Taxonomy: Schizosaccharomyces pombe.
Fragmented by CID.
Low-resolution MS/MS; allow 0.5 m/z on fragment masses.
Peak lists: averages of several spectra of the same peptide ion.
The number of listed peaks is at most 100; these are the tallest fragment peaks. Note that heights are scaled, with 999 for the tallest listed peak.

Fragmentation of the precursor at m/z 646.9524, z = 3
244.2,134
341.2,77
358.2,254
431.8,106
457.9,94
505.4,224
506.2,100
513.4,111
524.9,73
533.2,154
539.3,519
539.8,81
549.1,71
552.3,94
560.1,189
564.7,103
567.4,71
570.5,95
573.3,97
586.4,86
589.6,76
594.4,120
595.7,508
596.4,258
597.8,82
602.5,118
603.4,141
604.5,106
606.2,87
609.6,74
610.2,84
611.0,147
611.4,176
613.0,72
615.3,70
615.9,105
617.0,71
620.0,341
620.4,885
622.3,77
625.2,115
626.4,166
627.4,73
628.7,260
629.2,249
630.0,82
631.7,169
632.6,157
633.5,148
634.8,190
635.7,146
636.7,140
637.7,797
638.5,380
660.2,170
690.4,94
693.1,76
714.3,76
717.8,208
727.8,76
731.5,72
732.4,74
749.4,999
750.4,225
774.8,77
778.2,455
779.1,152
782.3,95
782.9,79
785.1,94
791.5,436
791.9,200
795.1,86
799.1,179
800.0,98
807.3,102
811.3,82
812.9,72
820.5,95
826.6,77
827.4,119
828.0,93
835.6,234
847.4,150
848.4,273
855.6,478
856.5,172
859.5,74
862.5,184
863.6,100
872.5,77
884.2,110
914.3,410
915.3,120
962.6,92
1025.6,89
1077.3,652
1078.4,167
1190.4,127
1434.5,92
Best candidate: DPPQEM[+15.9949]AEYLEDFNPK
Reliability: almost certain, 99%
Modified residues: oxidation on M6; Theoretical neutral mass: 1937.8353 Da; Protein's organism: Schizosaccharomyces pombe; Order not shown by the fragments: D1-E5, A7-E8, P15-K16
Fragment matches: 244.2: y2, 358.2: y3, 505.4: y4, 620.4: y5, 749.4: y6, 862.5: y7, 431.8: y7++, 1025.6: y8, 513.4: y8++, 567.4: b5, 714.3: b6, 914.3: b8, 457.9: b8++, 1077.3: b9, 539.3: b9++, 1190.4: b10, 595.7: b10++, 660.2: b11++, 1434.5: b12, 717.8: b12++, 791.5: b13++, 848.4: b14++, 341.2: y3-NH3, 731.5: y6-H2O, 732.4: y6-NH3, 506.2: y4 13C, 750.4: y6 13C, 863.6: y7 13C, 915.3: b8 13C, 1078.4: b9 13C